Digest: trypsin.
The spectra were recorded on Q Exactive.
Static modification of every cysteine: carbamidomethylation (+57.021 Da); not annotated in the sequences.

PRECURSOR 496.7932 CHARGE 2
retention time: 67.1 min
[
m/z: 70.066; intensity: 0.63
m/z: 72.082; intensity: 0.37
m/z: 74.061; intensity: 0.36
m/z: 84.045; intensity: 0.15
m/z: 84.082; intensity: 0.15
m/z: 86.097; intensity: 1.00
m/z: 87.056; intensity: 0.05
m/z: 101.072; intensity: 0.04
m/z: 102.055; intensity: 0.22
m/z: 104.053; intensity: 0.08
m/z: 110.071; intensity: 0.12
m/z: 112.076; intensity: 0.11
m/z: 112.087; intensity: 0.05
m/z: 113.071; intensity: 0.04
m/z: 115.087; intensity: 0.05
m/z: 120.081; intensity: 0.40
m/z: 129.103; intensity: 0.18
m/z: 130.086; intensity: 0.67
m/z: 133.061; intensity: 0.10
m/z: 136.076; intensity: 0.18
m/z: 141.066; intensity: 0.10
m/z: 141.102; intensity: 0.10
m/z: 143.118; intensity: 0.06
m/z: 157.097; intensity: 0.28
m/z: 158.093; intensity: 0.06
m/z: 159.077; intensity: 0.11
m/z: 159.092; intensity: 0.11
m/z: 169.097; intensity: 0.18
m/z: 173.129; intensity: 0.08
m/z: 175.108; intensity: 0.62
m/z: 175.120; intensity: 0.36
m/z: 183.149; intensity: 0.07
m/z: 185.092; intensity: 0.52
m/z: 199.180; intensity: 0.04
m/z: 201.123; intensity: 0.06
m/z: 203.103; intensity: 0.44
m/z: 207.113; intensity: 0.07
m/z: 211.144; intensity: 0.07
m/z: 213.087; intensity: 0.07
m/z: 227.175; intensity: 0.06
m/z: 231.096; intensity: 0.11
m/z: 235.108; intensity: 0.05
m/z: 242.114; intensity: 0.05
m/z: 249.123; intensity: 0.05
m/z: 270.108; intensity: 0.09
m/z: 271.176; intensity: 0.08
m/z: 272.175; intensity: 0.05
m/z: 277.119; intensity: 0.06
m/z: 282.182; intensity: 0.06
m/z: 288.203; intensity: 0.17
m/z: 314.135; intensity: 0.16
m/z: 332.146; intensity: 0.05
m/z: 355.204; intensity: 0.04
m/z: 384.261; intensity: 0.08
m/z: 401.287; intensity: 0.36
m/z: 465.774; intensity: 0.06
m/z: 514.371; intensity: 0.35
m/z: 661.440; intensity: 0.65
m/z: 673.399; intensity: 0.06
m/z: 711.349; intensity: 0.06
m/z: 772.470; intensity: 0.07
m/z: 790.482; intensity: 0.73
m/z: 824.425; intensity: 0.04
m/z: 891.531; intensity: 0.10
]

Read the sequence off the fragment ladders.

Taking the precursor at m/z 496.7932 with its charge of 2+, we get a neutral mass of 991.572 Da.

For the y series, read from the C-terminus and start from water plus a proton (19.018):
y1 175.120: +156.102 = R
y2 288.203: +113.083 = L/I
y3 401.287: +113.084 = L/I
y4 514.371: +113.084 = L/I
y5 661.440: +147.069 = F
y6 790.482: +129.042 = E
y7 891.531: +101.049 = T
From the final y ion to the full peptide (MH+): 101.05 = T

b series, N-terminal end first, starting from the mass of a proton (1.007):
b2 203.103: +202.096 = a gap consistent with A + M, or T + T
b3 332.146: +129.043 = E

For the matched peptide, TTEFILLR, the calculated mass is 991.570 Da. The ladders do not distinguish L from I.

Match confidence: confident, 99%
Peak identities:
  74.061 a1
  84.045 Imm-E-H2O
  86.097 Imm-L/I
  102.055 Imm-E
  112.087 Imm-R-NH3
  120.081 Imm-F
  158.093 y1-NH3
  175.108 a2
  175.120 y1
  185.092 b2-H2O
  199.180 internal IL-CO
  203.103 b2
  213.087 internal TE-H2O
  227.175 internal IL
  231.096 internal TE
  249.123 internal EF-CO
  271.176 y2-NH3
  277.119 internal EF
  288.203 y2
  314.135 b3-H2O
  332.146 b3
  384.261 y3-NH3
  401.287 y3
  514.371 y4
  661.440 y5
  772.470 y6-H2O
  790.482 y6
  891.531 y7